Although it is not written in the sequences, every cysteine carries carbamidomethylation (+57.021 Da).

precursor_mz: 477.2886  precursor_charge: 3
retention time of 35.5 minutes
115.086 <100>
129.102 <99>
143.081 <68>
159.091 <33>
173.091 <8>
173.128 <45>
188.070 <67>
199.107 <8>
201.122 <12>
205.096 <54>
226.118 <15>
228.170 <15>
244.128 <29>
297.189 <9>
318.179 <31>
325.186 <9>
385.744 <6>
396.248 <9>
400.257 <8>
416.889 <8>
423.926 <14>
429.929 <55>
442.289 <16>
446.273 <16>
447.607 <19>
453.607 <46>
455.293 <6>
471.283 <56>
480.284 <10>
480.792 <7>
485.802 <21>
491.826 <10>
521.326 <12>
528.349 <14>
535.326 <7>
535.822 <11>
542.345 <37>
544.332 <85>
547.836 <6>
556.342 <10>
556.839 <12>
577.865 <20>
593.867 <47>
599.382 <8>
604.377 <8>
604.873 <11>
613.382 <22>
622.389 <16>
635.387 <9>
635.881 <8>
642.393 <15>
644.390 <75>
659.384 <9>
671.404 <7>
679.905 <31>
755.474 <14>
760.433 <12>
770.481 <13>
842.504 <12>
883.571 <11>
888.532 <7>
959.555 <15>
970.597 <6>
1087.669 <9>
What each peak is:
| m/z | ion |
|---|---|
| 115.086 | a2 |
| 544.332 | y9²⁺ |
| 644.390 | y11²⁺ |
| 143.081 | b2 |
| 429.929 | y11³⁺ |
| 205.096 | y1 |
| 593.867 | y10²⁺ |
| 453.607 | y12³⁺ |
| 173.128 | internal TV-CO |
| 159.091 | imm. W |
| 679.905 | y12²⁺ |
| 318.179 | y2 |
| 244.128 | b3 |
| 613.382 | b12²⁺ |
| 446.273 | y3 |
| 228.170 | internal VK |
| 959.555 | y8 |
| 226.118 | b3-H2O |
| 201.122 | internal TV |
| 760.433 | y6 |
| 556.839 | b11²⁺ |
| 535.822 | y9-NH3²⁺ |
| 604.873 | b12-NH3²⁺ |
| 480.284 | y8²⁺ |
| 325.186 | b4-H2O |
| 659.384 | y5 |
| 635.387 | y11-H2O²⁺ |
| 396.248 | y10³⁺ |
| 604.377 | b12-H2O²⁺ |
| 173.091 | internal AT |
| 635.881 | y11-NH3²⁺ |
| 888.532 | y7 |
| 535.326 | y9-H2O²⁺ |
| 455.293 | internal NVKL |
| 547.836 | b11-H2O²⁺ |
Candidate: AATVKAKTNVKLW
Certainty: secure, 99%
Alternatives: none in contention
Molecular formula: C66H112N18O17; Calculated monoisotopic mass: 1428.8453 Da; Error: -0.9 ppm; Source protein: cAMP-dependent protein kinase type I-alpha regulatory subunit (PRKAR1A, P10644); Protein positions: 212-224; Taxon: Homo sapiens

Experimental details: The analysed material came from Homo sapiens. These are HCD spectra.